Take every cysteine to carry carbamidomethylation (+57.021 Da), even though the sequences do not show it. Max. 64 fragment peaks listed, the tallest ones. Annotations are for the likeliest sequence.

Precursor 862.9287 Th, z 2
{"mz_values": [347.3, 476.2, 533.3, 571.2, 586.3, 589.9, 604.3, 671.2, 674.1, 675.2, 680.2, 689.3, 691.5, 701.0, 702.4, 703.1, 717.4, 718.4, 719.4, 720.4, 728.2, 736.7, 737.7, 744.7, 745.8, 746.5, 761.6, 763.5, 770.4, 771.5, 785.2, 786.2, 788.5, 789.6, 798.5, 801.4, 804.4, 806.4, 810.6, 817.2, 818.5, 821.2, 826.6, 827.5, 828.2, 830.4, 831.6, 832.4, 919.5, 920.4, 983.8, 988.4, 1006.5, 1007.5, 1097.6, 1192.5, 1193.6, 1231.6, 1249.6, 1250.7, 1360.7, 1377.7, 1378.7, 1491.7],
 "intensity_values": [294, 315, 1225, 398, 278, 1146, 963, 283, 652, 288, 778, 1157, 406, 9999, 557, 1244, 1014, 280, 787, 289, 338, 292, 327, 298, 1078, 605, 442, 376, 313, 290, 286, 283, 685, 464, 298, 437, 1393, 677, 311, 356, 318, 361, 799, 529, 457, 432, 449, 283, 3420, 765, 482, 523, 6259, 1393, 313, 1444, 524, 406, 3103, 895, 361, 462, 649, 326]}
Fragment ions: y3 +LSK (347.3) | y6 +AGE (604.3) | y7 +L (717.4) | y8 +S (804.4) | y9 +N(deam) (919.5) | y10 +S (1006.5) | y12 +GW (1249.6) | y13 +Q (1377.7) | y13 2+ (689.3) | y14 2+ +L (745.8) | b6 (719.4) | b7 +S (806.4) | b13 (1378.7) | b14 +L (1491.7) | y6-H2O (586.3) | y10-H2O (988.4) | b6-NH3 (702.4) | b7-H2O (788.5) | b5 or y5 (533.3) | b11 or y11 (1192.5) | y7 isotope (718.4) | b6 isotope (720.4) | y9 isotope (920.4) | y10 isotope (1007.5) | y12 isotope (1250.7)
ID: SFLQGWSN(deam)SLAGELSK (98%)
Mods: deamidation on N8; Molecular formula: C77H117N19O26; Theoretical neutral mass: 1723.8417 Da; Intensity explained: 53%; Cleavages seen: 10 of 15; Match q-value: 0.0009; Protein match: Very-long-chain 3-oxoacyl-CoA reductase (IFA38, P38286); Protein positions: 228-243; Taxon: Saccharomyces cerevisiae; Neutral mass: 1723.843 Da

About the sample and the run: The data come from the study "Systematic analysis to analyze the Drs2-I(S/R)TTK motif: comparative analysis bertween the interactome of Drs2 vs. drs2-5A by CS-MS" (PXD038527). Origin (species): Saccharomyces cerevisiae. The sample: material: cells; treatment: DSSO crosslinking 2.5 mM; extract: GFP-Trap pull-down. The digest was prepared with trypsin. Instrument and fragmentation method: LTQ Orbitrap Velos, CID. Fragments were measured at unit resolution, so match them within 0.5 m/z.